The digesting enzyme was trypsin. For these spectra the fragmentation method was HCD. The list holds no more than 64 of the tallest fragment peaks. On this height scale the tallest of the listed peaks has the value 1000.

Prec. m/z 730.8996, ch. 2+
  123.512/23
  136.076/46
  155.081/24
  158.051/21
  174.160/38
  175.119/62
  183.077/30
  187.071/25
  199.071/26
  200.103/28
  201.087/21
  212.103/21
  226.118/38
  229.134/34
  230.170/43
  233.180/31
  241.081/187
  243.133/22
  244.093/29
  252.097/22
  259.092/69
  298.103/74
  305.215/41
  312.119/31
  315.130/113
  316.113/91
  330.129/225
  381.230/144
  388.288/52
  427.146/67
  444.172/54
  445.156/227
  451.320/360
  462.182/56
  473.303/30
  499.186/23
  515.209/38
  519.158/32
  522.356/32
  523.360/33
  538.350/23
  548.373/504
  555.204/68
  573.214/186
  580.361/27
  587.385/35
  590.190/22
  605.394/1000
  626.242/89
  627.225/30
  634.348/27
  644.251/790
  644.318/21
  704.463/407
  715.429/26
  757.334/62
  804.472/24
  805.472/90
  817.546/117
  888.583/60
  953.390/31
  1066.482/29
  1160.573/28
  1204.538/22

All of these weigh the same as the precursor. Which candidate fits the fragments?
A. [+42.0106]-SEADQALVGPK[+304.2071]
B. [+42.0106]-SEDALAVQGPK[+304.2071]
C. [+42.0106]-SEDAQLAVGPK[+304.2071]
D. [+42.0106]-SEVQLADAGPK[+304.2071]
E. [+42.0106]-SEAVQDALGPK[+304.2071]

A: [+42.0106]-SEADQALVGPK[+304.2071]. The b and y ion matches total 12 for A, 5 for B, 9 for C, 4 for D and 5 for E.

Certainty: 0.99
Peak annotations: y3 (605.394); b6 (644.251); y2 (548.373); y4 (704.463); y1 (451.320); b4 (445.156); b3 (330.129); b2-H2O (241.081); b5 (573.214); y5 (817.546); ADQ internal (315.130); EAD internal (316.113); b6-H2O (626.242); EAD-H2O internal (298.103); b2 (259.092); b5-H2O (555.204); b4-H2O (427.146); b7 (757.334); y6 (888.583); EADQ internal (444.172); cleaved tag (305.215); y3-H2O (587.385); b3-H2O (312.119); EA-H2O internal (183.077); b6-NH3 (627.225); DQ internal (244.093); QA internal (200.103); AD internal (187.071); GP internal (155.081); EA internal (201.087)